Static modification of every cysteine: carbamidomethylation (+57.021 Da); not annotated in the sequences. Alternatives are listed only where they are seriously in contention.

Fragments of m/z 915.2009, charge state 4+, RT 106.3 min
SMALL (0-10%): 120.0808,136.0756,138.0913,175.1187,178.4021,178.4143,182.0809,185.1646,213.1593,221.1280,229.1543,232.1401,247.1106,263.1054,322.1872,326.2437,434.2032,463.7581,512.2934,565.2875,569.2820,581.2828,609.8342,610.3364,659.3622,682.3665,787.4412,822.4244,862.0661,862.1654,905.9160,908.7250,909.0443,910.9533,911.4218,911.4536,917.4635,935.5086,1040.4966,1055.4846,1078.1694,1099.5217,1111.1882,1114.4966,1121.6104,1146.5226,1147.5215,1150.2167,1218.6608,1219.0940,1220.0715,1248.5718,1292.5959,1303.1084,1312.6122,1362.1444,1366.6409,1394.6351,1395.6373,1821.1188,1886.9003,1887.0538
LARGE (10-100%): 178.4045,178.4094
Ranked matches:
* VLIVDWDVHHGQGTQFTFDQDPSVLYFSIHR isolated at M+1, 0.50
* VLIVDWDVHHGQ(deam)GTQFTFDQDPSVLYFSIHR, 0.15
* VLIVDWDVHHGQGTQ(deam)FTFDQDPSVLYFSIHR, 0.10
* VLIVDWDVHHGQGTQFTFDQ(deam)DPSVLYFSIHR, 0.05
Source protein: Protein deacetylase HDAC6 (HDAC6, Q9UBN7) | Organism: Homo sapiens | Neutral mass: 3656.774 Da (M+1 peak)
What each peak is under the best match: imm. F at 120.0808, imm. Y at 136.0756, y1 at 175.1187, a2 at 185.1646, b2 at 213.1593, b3 at 326.2437, int(GTQF) at 434.2032, y4 at 512.2934, y10(2+) at 609.8342, y10(2+)+i at 610.3364, y5 at 659.3622, y6 at 822.4244, y7 at 935.5086, y28(3+) at 1111.1882, y9 at 1121.6104, y10 at 1218.6608, b21(2+) at 1220.0715, b23-H2O(2+) at 1303.1084

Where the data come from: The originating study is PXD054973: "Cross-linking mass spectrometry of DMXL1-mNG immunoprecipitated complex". Taxon: Homo sapiens. Cross-linking mass spectrometry was used to capture protein interactions within the DMXL1 complex, which relates to V-ATPase. DMXL1 tagged with mNeonGreen was affinity-purified from U2OS cells and the immune complexes were cross-linked on beads with DSSO. Experimental condition: strain: U2OS; material: cells; genotype: DMXL1-mNeonGreen tagged; extract: anti-mNeonGreen immunoprecipitate, DSSO cross-linked peptides. enzyme=trypsin. Precursors were fragmented using HCD; instrument: Orbitrap Fusion Lumos.